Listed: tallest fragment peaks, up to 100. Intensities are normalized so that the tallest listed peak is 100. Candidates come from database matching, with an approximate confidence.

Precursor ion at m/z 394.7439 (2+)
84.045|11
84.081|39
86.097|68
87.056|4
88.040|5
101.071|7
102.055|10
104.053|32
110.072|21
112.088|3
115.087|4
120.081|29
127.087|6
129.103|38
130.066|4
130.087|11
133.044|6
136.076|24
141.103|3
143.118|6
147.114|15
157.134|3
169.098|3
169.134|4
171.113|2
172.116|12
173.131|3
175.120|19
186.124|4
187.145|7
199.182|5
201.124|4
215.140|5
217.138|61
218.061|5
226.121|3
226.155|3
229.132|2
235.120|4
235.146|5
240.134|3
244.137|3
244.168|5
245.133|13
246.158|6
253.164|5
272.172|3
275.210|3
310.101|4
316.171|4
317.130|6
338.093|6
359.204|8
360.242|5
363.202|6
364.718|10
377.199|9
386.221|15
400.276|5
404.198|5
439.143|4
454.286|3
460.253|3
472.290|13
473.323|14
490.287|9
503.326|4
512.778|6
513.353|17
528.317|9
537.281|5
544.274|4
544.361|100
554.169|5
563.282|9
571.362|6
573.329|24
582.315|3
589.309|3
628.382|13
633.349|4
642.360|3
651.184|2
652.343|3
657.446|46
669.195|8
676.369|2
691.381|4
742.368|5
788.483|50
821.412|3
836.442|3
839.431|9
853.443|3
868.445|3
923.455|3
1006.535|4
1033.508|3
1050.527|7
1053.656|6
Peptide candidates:
#1 MLAGRLK	tentative, 60%
#2 another sequence or form	tentative, 40%
Peak assignments: 84.081 is Imm-K-NH3; 86.097 is Imm-L/I; 104.053 is Imm-M; 112.088 is Imm-R-NH3; 129.103 is y1-H2O; 130.087 is y1-NH3; 147.114 is y1; 217.138 is a2; 245.133 is b2; 316.171 is b3; 473.323 is y4; 544.361 is y5; 657.446 is y6; 788.483 is prec

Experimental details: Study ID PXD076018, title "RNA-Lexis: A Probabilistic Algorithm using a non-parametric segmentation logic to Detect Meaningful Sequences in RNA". The origin of the sample is Homo sapiens. The peptides come from proteins digested with trypsin. What were the spectra measured on? Orbitrap Exploris 480. Fragment m/z values are singly charged equivalents where a charge could be assigned, and as recorded otherwise.